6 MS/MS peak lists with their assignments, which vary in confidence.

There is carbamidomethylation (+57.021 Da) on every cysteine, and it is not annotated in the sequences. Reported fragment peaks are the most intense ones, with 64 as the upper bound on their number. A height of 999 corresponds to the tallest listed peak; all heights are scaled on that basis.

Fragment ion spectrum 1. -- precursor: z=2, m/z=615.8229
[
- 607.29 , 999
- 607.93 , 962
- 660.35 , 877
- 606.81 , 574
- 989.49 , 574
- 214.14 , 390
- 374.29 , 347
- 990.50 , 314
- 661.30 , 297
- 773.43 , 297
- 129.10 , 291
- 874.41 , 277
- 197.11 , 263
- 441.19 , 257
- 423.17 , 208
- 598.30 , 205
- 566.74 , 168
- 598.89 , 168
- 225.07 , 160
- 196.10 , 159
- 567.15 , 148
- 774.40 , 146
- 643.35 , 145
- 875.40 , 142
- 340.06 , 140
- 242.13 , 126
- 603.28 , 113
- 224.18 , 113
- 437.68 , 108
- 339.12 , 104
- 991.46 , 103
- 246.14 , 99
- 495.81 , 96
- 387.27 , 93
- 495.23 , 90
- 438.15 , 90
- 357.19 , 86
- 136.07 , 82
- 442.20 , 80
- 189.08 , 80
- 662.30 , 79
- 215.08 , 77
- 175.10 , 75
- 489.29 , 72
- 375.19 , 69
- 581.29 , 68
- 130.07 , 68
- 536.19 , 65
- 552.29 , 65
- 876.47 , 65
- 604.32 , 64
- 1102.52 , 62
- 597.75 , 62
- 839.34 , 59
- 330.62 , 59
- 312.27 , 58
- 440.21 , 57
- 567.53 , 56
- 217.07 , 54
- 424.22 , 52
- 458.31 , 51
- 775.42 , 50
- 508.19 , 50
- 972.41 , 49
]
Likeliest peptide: QLDTLGNDK[Methyl]GR, 45%; or QLDTLGNDKGR[Methyl], 40%
Too few site-determining ions to place the modification firmly.
Protein's organism: Homo sapiens
Precursor neutral mass: 1229.631 Da
Marked peaks (first sequence):
m/z 175.10: y1
m/z 214.14: a2 or y2-H2O
m/z 224.18: b2-H2O
m/z 225.07: b2-NH3
m/z 242.13: b2
m/z 330.62: y6²⁺
m/z 339.12: b3-H2O
m/z 340.06: b3-NH3
m/z 357.19: b3
m/z 374.29: y3
m/z 375.19: y3 iso1
m/z 387.27: y7²⁺
m/z 437.68: y8²⁺
m/z 440.21: b4-H2O
m/z 441.19: b4-NH3
m/z 442.20: b4-NH3 iso1
m/z 458.31: b4
m/z 489.29: y4
m/z 495.23: y9²⁺
m/z 603.28: y5
m/z 607.29: parent-H2O²⁺
m/z 643.35: y6-NH3
m/z 660.35: y6
m/z 661.30: y6 iso1
m/z 773.43: y7
m/z 774.40: y7 iso1
m/z 839.34: b8-H2O
m/z 874.41: y8
m/z 875.40: y8 iso1
m/z 972.41: y9-NH3
m/z 989.49: y9
m/z 990.50: y9 iso1
m/z 1102.52: y10

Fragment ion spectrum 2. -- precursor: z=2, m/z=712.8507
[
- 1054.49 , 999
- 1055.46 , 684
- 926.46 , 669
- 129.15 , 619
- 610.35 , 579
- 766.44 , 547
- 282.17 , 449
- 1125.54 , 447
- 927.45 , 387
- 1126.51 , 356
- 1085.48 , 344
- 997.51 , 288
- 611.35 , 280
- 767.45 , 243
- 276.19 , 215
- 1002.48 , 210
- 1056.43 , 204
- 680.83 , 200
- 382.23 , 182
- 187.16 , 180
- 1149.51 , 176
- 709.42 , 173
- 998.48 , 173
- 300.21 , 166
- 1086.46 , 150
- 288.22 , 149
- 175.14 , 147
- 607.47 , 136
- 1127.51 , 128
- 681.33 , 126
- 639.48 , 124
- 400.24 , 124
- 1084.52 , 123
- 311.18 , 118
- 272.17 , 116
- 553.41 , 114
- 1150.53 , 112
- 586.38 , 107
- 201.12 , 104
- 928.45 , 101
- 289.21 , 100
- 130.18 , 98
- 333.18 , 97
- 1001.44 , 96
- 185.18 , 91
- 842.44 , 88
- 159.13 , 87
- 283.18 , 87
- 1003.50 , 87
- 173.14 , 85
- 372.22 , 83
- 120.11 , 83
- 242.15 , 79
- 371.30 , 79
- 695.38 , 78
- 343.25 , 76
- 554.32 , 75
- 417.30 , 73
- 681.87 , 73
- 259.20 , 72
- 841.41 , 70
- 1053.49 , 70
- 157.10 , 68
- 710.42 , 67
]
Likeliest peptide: VSLAGACGVGGYGSR[Methyl], 60%
Precursor neutral mass: 1423.687 Da
Marked peaks:
m/z 159.13: a2
m/z 187.16: b2
m/z 259.20: y2-NH3
m/z 272.17: a3
m/z 276.19: y2
m/z 282.17: b3-H2O
m/z 300.21: b3
m/z 333.18: y3
m/z 343.25: a4
m/z 371.30: b4
m/z 400.24: a5
m/z 553.41: y5
m/z 610.35: y6
m/z 611.35: y6 iso1
m/z 709.42: y7
m/z 710.42: y7 iso1
m/z 766.44: y8
m/z 767.45: y8 iso1
m/z 926.46: y9
m/z 927.45: y9 iso1
m/z 997.51: y10
m/z 998.48: y10 iso1
m/z 1054.49: y11
m/z 1055.46: y11 iso1
m/z 1125.54: y12
m/z 1126.51: y12 iso1
m/z 1149.51: b13
m/z 1150.53: b13 iso1

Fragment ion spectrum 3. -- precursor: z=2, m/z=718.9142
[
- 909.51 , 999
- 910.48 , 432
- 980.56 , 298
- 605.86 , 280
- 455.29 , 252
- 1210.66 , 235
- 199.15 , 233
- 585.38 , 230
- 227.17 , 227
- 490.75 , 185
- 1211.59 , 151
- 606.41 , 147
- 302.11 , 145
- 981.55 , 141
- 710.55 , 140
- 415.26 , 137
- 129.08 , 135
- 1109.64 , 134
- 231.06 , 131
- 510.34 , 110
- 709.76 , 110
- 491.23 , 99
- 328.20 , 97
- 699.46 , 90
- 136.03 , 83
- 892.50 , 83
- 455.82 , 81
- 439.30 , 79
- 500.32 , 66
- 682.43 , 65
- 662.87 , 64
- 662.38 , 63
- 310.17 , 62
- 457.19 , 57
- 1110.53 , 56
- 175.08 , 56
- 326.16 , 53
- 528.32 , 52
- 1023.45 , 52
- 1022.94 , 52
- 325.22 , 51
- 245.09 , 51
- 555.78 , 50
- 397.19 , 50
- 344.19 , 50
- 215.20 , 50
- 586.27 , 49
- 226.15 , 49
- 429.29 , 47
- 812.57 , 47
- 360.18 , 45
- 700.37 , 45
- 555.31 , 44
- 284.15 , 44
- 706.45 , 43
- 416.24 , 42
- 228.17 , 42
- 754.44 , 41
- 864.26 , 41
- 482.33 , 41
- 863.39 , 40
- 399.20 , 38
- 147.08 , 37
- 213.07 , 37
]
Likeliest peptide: LLTEAPLNPKANR, 99%
Molecular formula: C63H109N19O19
Theoretical neutral mass: 1435.8147 Da
Share of listed intensity explained: 71%
Bonds covered: 10 of 12
Precursor neutral mass: 1435.814 Da
Marked peaks:
m/z 175.08: y1
m/z 199.15: a2
m/z 227.17: b2
m/z 310.17: b3-H2O
m/z 328.20: b3
m/z 360.18: y3
m/z 429.29: a4
m/z 439.30: b4-H2O
m/z 455.29: y8²⁺
m/z 457.19: b4
m/z 490.75: y9²⁺
m/z 500.32: a5
m/z 510.34: b5-H2O
m/z 528.32: b5
m/z 555.31: y10²⁺
m/z 585.38: y5
m/z 586.27: y5 iso1
m/z 605.86: y11²⁺
m/z 662.38: y12²⁺
m/z 682.43: y6-NH3
m/z 699.46: y6
m/z 700.37: y6 iso1
m/z 709.76: parent-H2O²⁺
m/z 812.57: y7
m/z 892.50: y8-NH3
m/z 909.51: y8
m/z 910.48: y8 iso1
m/z 980.56: y9
m/z 981.55: y9 iso1
m/z 1109.64: y10
m/z 1110.53: y10 iso1
m/z 1210.66: y11
m/z 1211.59: y11 iso1

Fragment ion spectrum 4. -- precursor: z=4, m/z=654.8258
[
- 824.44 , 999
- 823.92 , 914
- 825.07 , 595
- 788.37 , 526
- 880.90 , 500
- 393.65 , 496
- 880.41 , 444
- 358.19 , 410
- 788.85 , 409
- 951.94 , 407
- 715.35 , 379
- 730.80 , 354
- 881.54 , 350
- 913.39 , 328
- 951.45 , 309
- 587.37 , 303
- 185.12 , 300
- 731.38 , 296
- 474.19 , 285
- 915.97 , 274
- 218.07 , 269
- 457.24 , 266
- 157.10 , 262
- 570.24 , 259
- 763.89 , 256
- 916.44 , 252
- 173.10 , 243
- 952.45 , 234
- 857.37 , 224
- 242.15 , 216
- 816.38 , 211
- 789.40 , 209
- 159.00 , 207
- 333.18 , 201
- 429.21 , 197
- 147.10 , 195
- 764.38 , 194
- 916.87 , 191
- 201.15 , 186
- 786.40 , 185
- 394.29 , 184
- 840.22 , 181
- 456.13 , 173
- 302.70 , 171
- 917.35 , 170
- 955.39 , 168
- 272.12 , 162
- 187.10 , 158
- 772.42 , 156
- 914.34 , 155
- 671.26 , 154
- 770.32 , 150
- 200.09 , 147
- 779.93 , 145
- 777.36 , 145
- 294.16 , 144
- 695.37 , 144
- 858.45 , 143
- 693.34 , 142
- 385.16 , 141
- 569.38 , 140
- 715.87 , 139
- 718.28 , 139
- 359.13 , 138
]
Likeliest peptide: QCANLQAAIADAE[Methyl]QRGEMALKDAK, 30%; or QCANLQAAIADAEQRGE[Methyl]MALKDAK, 30%; or QCANLQAAIADAEQR[Methyl]GEMALKDAK, 20%
Too few site-determining ions to place the modification firmly.
Precursor neutral mass: 2615.274 Da
Marked peaks (first sequence):
m/z 147.10: y1
m/z 200.09: y2-H2O
m/z 201.15: y2-NH3
m/z 218.07: y2
m/z 272.12: b2-NH3
m/z 333.18: y3
m/z 456.13: b4-H2O
m/z 457.24: b4-NH3
m/z 474.19: b4
m/z 570.24: b5-NH3
m/z 587.37: b5
m/z 695.37: y12²⁺
m/z 715.35: b6
m/z 730.80: y13²⁺
m/z 786.40: b7
m/z 788.37: y14²⁺
m/z 823.92: y15²⁺
m/z 857.37: b8
m/z 858.45: b8 iso1
m/z 880.90: y16²⁺
m/z 915.97: y17²⁺
m/z 951.94: y18²⁺

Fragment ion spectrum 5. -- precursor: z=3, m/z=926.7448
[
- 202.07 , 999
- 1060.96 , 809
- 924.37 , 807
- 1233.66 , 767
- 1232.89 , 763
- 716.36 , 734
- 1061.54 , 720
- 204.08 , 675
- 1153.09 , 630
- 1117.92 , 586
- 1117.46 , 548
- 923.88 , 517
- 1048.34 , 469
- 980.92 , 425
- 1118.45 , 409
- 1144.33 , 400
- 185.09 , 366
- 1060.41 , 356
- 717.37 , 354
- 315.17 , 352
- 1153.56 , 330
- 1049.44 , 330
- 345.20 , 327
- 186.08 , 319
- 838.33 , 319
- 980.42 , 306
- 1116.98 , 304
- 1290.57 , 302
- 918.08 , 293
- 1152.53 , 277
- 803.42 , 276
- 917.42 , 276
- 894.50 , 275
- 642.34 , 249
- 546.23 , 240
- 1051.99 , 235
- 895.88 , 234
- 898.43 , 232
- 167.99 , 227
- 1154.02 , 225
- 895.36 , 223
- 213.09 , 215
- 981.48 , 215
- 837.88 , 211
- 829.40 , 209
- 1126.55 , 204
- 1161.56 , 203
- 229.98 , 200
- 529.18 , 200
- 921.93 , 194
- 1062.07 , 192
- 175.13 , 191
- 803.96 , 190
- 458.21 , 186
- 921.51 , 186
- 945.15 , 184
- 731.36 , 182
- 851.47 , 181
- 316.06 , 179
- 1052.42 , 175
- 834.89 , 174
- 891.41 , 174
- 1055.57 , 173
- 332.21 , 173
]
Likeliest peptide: SNLCALCIGDEQGE[Methyl]NKCVPNSNER, 30%; or SNLCALCIGDE[Methyl]QGENKCVPNSNER, 30%; or SNLCALCIGDEQGENK[Methyl]CVPNSNER, 10%; or SNLCALCIGDEQGENKCVPNSNE[Methyl]R, 5%
Too few site-determining ions to place the modification firmly.
Precursor neutral mass: 2777.213 Da
Marked peaks (first sequence):
m/z 175.13: y1
m/z 202.07: b2
m/z 315.17: b3
m/z 458.21: b4-NH3
m/z 529.18: b5-NH3
m/z 546.23: b5
m/z 642.34: b6-NH3
m/z 716.36: y6
m/z 717.37: y6 iso1
m/z 837.88: y14²⁺
m/z 895.88: y15²⁺
m/z 924.37: y16²⁺
m/z 980.92: y17²⁺
m/z 1060.41: y18²⁺
m/z 1117.46: y19²⁺
m/z 1152.53: y20²⁺
m/z 1232.89: y21²⁺
m/z 1233.66: b11

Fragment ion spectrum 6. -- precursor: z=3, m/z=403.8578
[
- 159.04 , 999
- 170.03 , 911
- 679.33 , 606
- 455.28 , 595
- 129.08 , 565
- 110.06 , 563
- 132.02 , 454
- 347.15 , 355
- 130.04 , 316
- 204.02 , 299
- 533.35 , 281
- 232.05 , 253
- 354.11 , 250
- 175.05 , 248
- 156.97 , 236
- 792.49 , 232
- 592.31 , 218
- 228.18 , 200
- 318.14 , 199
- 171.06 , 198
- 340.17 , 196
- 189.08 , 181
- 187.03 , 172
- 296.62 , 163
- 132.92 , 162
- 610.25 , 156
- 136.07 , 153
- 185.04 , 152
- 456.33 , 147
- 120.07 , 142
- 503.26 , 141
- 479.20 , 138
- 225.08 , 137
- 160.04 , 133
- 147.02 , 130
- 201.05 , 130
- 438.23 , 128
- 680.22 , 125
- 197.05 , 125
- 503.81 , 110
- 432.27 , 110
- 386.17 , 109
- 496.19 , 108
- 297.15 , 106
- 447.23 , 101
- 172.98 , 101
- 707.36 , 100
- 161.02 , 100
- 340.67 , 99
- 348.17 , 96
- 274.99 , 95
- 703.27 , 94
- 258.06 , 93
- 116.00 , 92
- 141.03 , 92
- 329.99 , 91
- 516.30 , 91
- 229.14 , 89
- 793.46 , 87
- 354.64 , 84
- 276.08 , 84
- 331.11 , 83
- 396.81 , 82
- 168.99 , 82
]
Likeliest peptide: WCALSHHE[Methyl]R, 85%; or WCALSHHER[Methyl], 5%
Too few site-determining ions to place the modification firmly.
Molecular formula: C52H76N18O14S
Theoretical neutral mass: 1208.5509 Da
Share of listed intensity explained: 37%
Bonds covered: 7 of 8
Protein's organism: Homo sapiens
Precursor neutral mass: 1208.552 Da
Marked peaks (first sequence):
m/z 110.06: imm(H)
m/z 159.04: imm(W)
m/z 175.05: y1
m/z 296.62: y4²⁺
m/z 318.14: y2
m/z 340.17: y5²⁺
m/z 347.15: b2
m/z 396.81: y6²⁺
m/z 432.27: y7²⁺
m/z 455.28: y3
m/z 456.33: y3 iso1
m/z 592.31: y4
m/z 679.33: y5
m/z 680.22: y5 iso1
m/z 792.49: y6
m/z 793.46: y6 iso1

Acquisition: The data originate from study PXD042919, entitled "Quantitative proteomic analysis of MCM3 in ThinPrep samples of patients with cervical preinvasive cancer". Organism of origin: Homo sapiens. Pilot clinical proteomics study testing whether proteins measured in residual ThinPrep cervical cytology samples (notably MCM3 and EVPL) can discriminate women with no lesion (NILM), ASC-US and low-grade lesion or worse (≥LSIL). These runs are the label-free DDA shotgun analyses of individual patient ThinPrep samples, measured in monthly batches on two Orbitrap instruments; targeted PRM was used for quantification. Peptides were produced with trypsin as the protease. Expect fragment mass errors of up to 0.5 m/z.